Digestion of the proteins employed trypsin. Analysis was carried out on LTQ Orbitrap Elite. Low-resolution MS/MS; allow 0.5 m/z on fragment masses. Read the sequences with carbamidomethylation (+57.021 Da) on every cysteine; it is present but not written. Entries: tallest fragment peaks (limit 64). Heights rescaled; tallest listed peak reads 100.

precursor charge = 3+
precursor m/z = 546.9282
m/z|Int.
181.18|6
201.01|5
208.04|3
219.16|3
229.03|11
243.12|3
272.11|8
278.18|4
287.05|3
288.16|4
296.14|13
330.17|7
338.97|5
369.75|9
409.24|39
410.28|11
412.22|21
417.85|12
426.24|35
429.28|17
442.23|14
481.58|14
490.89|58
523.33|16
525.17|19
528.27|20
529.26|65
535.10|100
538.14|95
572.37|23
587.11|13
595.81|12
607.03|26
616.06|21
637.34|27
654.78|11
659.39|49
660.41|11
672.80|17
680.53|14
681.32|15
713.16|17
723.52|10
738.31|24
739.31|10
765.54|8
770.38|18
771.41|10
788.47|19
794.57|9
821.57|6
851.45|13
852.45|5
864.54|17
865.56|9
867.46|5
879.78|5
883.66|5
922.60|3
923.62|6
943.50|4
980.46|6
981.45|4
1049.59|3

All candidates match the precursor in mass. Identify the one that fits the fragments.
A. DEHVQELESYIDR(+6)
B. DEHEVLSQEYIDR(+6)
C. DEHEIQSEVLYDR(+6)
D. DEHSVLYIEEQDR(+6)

A (DEHVQELESYIDR(+6)). Matching the b and y ions to the spectrum gives 17 for A, 8 for B, 5 for C and 4 for D.

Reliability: 99%
What each peak is:
ion	m/z
y_1	181.18
y_2	296.14
y_3	409.24
y_4	572.37
y_5	659.39
y_5^2	330.17
y_6	788.47
b_6	738.31
b_6^2	369.75
b_7	851.45
b_7^2	426.24
b_8	980.46
b_8^2	490.89
b_10^2	616.06
b_11^2	672.80
y_2-18	278.18
y_6-18	770.38
y_7-18^2	442.23
b_9-18	1049.59
b_10-18^2	607.03
y_3 iso1	410.28
y_5 iso1	660.41
b_6 iso1	739.31
y_6-18 iso1	771.41
b_7 iso1	852.45
b_8 iso1	981.45